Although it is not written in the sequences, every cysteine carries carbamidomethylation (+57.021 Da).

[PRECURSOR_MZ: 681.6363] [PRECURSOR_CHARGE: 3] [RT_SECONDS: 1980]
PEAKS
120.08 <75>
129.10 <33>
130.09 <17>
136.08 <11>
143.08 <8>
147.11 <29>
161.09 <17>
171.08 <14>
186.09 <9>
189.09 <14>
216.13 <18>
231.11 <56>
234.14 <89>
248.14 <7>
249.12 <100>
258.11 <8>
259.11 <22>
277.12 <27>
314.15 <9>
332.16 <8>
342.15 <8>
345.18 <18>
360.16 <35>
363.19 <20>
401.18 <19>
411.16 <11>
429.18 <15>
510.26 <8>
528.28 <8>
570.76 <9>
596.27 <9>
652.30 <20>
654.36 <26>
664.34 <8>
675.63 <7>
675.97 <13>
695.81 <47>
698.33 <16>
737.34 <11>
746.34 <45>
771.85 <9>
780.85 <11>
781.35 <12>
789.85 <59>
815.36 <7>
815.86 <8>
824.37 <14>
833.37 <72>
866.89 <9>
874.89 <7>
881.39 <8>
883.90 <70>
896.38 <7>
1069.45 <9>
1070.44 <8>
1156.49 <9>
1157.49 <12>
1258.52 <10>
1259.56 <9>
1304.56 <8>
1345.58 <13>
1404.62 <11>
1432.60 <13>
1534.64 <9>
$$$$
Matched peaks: y1 +K = 147.11; y2 +S = 234.14; y3 +E = 363.19; y4 +F = 510.26; y6 +ST = 698.33; y10²⁺ = 570.76; y11²⁺ +Y = 652.30; y12²⁺ +S = 695.81; y13²⁺ +T = 746.34; y14²⁺ +S = 789.85; y15²⁺ +S = 833.37; y16²⁺ +T = 883.90; b2 +Q[Deamidated]F = 277.12; b12 = 1345.58; b13 +S = 1432.60; y1-H2O = 129.10; y1-NH3 = 130.09; y2-H2O = 216.13; y3-H2O = 345.18; y13-H2O²⁺ = 737.34; y14-H2O²⁺ = 780.85; y14-NH3²⁺ = 781.35; y15-H2O²⁺ = 824.37; y16-H2O²⁺ = 874.89; b2-H2O = 259.11; b3-H2O = 360.16; b10-NH3 = 1156.49; b16-H2O²⁺ = 896.38; a2 = 249.12; p-H2O³⁺ = 675.63; p-NH3³⁺ = 675.97; int. TS-CO = 161.09; int. TS-H2O = 171.08; int. TS = 189.09; immonium F = 120.08; immonium Y = 136.08; b10-NH3 iso1 = 1157.49
Best match: Q[Deamidated]FTSSTSYNRGDSTFESK (98%)
Elemental formula: C86H127N23O35 | Error: +0.3 ppm | From protein: Fibrinogen alpha chain (FGA, P02671) | Residues: 582-599 | Neutral mass: 2041.887 Da | Order not fixed by the main ion series: Q1-F2, N9-D12

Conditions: The sample was taken from Homo sapiens. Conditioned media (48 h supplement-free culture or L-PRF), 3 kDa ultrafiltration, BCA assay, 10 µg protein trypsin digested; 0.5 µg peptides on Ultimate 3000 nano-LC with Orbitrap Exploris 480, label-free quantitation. Conditions of this sample: material: L-PRF conditioned medium; extract: conditioned medium, 3 kDa ultrafiltration. The proteins had been digested by trypsin. For these spectra the fragmentation method was HCD.